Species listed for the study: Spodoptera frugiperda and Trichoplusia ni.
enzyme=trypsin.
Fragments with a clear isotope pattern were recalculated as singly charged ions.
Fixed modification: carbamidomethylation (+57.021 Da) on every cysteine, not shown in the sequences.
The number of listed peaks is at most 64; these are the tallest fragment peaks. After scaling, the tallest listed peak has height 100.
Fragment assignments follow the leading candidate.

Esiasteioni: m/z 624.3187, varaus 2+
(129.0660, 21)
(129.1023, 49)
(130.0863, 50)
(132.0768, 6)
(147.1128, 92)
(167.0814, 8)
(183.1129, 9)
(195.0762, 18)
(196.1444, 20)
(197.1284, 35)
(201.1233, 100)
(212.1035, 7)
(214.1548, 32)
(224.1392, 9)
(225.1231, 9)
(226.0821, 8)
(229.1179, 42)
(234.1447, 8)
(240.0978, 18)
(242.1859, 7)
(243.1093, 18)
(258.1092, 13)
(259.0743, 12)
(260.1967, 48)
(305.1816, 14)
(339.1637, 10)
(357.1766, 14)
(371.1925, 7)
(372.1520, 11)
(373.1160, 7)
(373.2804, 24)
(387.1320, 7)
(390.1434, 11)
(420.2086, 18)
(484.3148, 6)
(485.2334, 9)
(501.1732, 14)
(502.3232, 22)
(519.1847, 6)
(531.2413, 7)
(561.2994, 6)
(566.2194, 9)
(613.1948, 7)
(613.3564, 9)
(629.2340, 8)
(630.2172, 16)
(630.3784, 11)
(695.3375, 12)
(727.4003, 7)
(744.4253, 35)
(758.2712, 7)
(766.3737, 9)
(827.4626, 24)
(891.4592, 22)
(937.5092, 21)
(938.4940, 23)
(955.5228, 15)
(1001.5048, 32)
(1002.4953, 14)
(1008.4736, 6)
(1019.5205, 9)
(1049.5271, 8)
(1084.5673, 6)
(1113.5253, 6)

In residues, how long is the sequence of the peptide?
The peptide is 10 residues long.

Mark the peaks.
147.1128 (y1 +K), 260.1967 (y2 +L), 373.2804 (y3 +L), 502.3232 (y4 +E), 630.3784 (y5 +Q), 744.4253 (y6 +N), 891.4592 (y7 +M[Oxidation]), 1019.5205 (y8 +Q), 229.1179 (b2 +VE), 357.1766 (b3 +Q), 129.1023 (y1-H2O), 130.0863 (y1-NH3), 242.1859 (y2-H2O), 484.3148 (y4-H2O), 613.3564 (y5-NH3), 727.4003 (y6-NH3), 827.4626 (y7-CH4SO), 955.5228 (y8-CH4SO), 1001.5048 (y8-H2O), 1002.4953 (y8-NH3), 1084.5673 (y9-CH4SO), 339.1637 (b3-H2O), 201.1233 (a2), 240.0978 (int. EQ-H2O), 243.1093 (int. NQ), 258.1092 (int. EQ), 371.1925 (int. QEL), 372.1520 (int. NQE), 390.1434 (int. QM[Oxidation]N), 485.2334 (int. NQEL), 519.1847 (int. EQM[Oxidation]N)

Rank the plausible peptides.
VEQM[Oxidation]NQELLK
P(correct): 0.99

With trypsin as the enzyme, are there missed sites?
The peptide contains none.